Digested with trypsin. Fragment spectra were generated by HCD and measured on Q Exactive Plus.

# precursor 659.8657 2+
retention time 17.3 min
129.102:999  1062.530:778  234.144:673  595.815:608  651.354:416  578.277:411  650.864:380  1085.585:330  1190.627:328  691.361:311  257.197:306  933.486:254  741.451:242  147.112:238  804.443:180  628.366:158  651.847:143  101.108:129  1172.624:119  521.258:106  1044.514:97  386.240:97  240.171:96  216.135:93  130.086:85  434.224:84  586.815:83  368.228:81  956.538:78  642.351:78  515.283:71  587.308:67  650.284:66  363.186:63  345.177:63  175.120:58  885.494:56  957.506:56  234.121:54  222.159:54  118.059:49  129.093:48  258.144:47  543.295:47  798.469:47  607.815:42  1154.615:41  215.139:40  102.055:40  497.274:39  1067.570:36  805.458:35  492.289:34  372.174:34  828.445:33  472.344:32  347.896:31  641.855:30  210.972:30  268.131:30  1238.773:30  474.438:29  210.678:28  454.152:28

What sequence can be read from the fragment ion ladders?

The neutral mass calculated from the precursor m/z 659.8657 and charge 2+ is 1317.717 Da.

Reading from the C-terminal end, the y series starts at water plus a proton (19.018):
y1 147.112: +128.094 = K
y2 234.144: +87.032 = S
y3 363.186: +129.042 = E
y4 434.224: +71.038 = A
y5 521.258: +87.034 = S
y6 578.277: +57.019 = G
y7 691.361: +113.084 = L/I
y8 804.443: +113.082 = L/I
y9 933.486: +129.043 = E
y10 1062.530: +129.044 = E
y11 1190.627: +128.097 = K
The whole peptide (MH+) lies 128.10 above the last y ion, matching K

b ladder (N-terminus first), start = proton (1.007):
b2 257.197: +256.190 = possibly K + K
b3 386.240: +129.043 = E
b4 515.283: +129.043 = E
b5 628.366: +113.083 = L/I
b6 741.451: +113.085 = L/I
b7 798.469: +57.018 = G
b8 885.494: +87.025 = S
b9 956.538: +71.044 = A
b10 1085.585: +129.047 = E
b11 1172.624: +87.039 = S
MH+ less water exceeds the last b ion by 128.09, corresponding to K

Record: peptide KKEELLGSAESK, matched; mass 1317.714 Da, calculated. Telling L from I takes more than these masses.

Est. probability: 99%
Identified fragments:
129.102 y1-H2O
1062.530 y10
234.144 y2
595.815 y11++
651.354 precursor-NH3++
578.277 y6
650.864 precursor-H2O++
1085.585 b10
1190.627 y11
691.361 y7
257.197 b2
933.486 y9
741.451 b6
147.112 y1
804.443 y8
628.366 b5
101.108 a1
1172.624 b11
521.258 y5
1044.514 y10-H2O
386.240 b3
240.171 b2-NH3
216.135 y2-H2O
130.086 y1-NH3
434.224 y4
586.815 b11++
368.228 b3-H2O
956.538 b9
515.283 b4
587.308 y11-NH3++
363.186 y3
345.177 y3-H2O
885.494 b8
258.144 int(KE)
543.295 b10++
798.469 b7
1154.615 b11-H2O
102.055 E immonium
497.274 b4-H2O
1067.570 b10-H2O
372.174 int(EEL)